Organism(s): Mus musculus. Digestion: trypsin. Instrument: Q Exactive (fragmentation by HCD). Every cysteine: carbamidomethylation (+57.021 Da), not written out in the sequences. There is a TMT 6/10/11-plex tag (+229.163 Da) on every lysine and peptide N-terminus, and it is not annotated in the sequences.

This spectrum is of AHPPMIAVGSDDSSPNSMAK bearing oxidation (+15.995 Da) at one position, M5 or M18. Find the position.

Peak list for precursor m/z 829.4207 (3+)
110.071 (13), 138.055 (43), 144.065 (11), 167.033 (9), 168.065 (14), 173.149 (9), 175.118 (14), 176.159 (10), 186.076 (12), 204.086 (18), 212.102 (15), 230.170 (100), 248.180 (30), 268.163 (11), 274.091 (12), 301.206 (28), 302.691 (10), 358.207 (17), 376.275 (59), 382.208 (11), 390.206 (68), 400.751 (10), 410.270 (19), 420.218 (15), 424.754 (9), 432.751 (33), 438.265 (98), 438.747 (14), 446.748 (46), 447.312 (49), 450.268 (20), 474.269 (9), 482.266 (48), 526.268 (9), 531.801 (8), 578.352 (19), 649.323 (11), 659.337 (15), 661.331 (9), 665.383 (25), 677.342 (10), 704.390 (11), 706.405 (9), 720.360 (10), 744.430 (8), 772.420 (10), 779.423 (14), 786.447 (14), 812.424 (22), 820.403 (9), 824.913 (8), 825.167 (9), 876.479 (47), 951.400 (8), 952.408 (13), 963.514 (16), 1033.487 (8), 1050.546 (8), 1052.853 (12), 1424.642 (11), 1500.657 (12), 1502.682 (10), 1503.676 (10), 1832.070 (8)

It is M5, and not M18, that fits b5(2+) at 390.206, b7(2+) at 482.266 and y4 at 665.383. The site is M5, that is, AHPPM(+15.99)IAVGSDDSSPNSMAK.

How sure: 99%
Fragment annotation:
230.170  cleaved tag
438.265  b2
390.206  b5(2+)
376.275  y1
447.312  y2
482.266  b7(2+)
876.479  y6
446.748  b6(2+)
301.206  b1
665.383  y4
578.352  y3
410.270  a2
212.102  internal PN
779.423  y5
438.747  y6(2+)
110.071  immonium H
268.163  b3(2+)
1424.642  y12
526.268  internal PPM(+15.99)IA
531.801  b8(2+)
1050.546  y8